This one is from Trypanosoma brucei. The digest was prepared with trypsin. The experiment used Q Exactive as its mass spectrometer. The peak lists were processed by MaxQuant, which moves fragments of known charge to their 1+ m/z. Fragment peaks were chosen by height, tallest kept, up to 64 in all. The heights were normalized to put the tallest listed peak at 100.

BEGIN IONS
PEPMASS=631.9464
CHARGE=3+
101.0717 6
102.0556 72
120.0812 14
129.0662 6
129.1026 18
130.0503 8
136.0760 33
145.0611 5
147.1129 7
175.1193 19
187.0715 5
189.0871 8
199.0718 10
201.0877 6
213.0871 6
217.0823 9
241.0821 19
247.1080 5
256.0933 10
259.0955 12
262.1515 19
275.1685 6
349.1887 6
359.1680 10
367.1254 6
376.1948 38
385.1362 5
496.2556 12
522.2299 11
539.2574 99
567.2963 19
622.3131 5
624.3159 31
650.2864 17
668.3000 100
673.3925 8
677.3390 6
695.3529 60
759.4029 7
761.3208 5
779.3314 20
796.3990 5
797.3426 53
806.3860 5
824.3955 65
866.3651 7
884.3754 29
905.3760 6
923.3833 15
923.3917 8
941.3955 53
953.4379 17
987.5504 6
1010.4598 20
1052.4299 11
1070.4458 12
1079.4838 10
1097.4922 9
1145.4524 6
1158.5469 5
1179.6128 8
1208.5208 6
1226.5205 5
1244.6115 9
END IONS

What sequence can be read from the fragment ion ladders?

At charge 3+, a precursor m/z of 631.9464 gives a neutral mass of 1892.817 Da.

y ladder (C-terminus first), start = water + proton (19.018):
y1 175.1193: +156.1015 = R
y2 262.1515: +87.0322 = S
y3 376.1948: +114.0433 = N
y4 539.2574: +163.0626 = Y
y5 668.3000: +129.0426 = E
y6 797.3426: +129.0426 = E
y7 884.3754: +87.0328 = S
y8 941.3955: +57.0201 = G
y9 1070.4458: +129.0503 = E
Remaining mass between the last y ion and MH+: 823.38 = an unread stretch

b series | from N-terminus | start H+ (1.007):
b(n) 349.1887: +348.1814 = an unread stretch
b(n) 496.2556: +147.0669 = F
b(n) 567.2963: +71.0407 = A
b(n) 624.3159: +57.0196 = G
b(n) 695.3529: +71.0370 = A
b(n) 824.3955: +129.0426 = E
b(n) 953.4379: +129.0424 = E
b(n) 1010.4598: +57.0219 = G
b(n) 1097.4922: +87.0324 = S

From these steps alone: <gap 348.1814>FAGAEEGSEEYNSR.

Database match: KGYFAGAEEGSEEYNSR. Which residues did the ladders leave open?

KGY weighs 348.180, for the gap of 348.1814.
The whole peptide comes to 1892.818 Da, against 1892.817 measured.

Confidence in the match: firm
Peak assignments:
- 175.1193: y(1)
- 262.1515: y(2)
- 376.1948: y(3)
- 539.2574: y(4)
- 668.3000: y(5)
- 797.3426: y(6)
- 884.3754: y(7)
- 941.3955: y(8)
- 1070.4458: y(9)
- 349.1887: b(3)
- 496.2556: b(4)
- 567.2963: b(5)
- 624.3159: b(6)
- 695.3529: b(7)
- 824.3955: b(8)
- 953.4379: b(9)
- 1010.4598: b(10)
- 1097.4922: b(11)
- 359.1680: y(3)-17
- 522.2299: y(4)-17
- 650.2864: y(5)-18
- 779.3314: y(6)-18
- 866.3651: y(7)-18
- 923.3833: y(8)-18
- 1052.4299: y(9)-18
- 677.3390: b(7)-18
- 806.3860: b(8)-18
- 1079.4838: b(11)-18
- 1208.5208: b(12)-18
- 796.3990: a(8)
- 101.0717: int AG-28
- 129.0662: int AG
- 145.0611: int GS
- 187.0715: int EG
- 189.0871: int SE-28
- 199.0718: int SE-18
- 201.0877: int AE
- 217.0823: int SE
- 241.0821: int EE-18
- 259.0955: int EE
- 102.0556: imm. E
- 120.0812: imm. F
- 136.0760: imm. Y